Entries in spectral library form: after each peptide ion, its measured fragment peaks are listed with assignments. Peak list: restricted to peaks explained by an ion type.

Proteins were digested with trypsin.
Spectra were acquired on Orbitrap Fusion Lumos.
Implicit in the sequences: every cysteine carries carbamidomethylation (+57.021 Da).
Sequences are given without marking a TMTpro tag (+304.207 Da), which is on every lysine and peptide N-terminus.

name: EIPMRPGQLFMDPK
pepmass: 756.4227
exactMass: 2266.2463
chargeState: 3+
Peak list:
mz=274.691 height=20 assignment=y(2)++
mz=283.140 height=51 assignment=int(PGQ)
mz=305.214 height=59 assignment=intact tag
mz=434.257 height=227 assignment=b(1)+
mz=451.320 height=63 assignment=y(1)+
mz=466.271 height=51 assignment=b(5)++
mz=519.346 height=36 assignment=a(2)+
mz=547.338 height=172 assignment=b(2)+
mz=548.373 height=999 assignment=y(2)+
mz=598.825 height=22 assignment=b(8)-NH3++
mz=607.337 height=38 assignment=b(8)++
mz=663.400 height=43 assignment=y(3)+
mz=663.881 height=27 assignment=b(9)++
mz=737.412 height=35 assignment=b(10)++
mz=775.435 height=34 assignment=b(4)+
mz=794.438 height=38 assignment=y(4)+
mz=802.934 height=23 assignment=b(11)++
mz=860.446 height=726 assignment=b(12)++
mz=914.507 height=117 assignment=b(5)-NH3+
mz=917.505 height=66 assignment=y(13)++
mz=931.533 height=26 assignment=b(5)+
mz=941.507 height=48 assignment=y(5)+
mz=1336.731 height=21 assignment=y(9)+
mz=1605.868 height=24 assignment=y(11)-H2O+
mz=1702.852 height=21 assignment=b(12)-NH3+
mz=1719.888 height=262 assignment=b(12)+
Confidence: near certain